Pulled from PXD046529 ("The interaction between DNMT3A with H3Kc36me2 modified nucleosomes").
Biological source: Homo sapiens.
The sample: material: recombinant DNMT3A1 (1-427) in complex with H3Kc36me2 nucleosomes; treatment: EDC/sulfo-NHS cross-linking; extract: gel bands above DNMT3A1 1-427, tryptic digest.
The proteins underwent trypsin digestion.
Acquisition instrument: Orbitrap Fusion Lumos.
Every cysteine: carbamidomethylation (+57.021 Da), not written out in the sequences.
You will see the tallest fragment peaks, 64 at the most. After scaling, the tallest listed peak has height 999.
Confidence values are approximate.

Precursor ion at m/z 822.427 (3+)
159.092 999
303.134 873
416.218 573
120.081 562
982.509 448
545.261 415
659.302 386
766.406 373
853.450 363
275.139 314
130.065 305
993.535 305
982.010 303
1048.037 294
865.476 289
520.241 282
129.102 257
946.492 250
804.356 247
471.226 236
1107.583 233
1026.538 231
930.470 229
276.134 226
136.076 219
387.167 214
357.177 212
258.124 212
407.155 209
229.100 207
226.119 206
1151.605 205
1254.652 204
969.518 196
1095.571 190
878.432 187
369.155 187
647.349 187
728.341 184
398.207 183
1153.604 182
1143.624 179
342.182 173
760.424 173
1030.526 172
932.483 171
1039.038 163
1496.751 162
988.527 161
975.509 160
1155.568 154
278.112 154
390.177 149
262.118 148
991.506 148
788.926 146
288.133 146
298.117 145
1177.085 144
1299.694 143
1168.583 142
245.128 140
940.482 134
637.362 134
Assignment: no confident match
Measured neutral mass: 2464.259 Da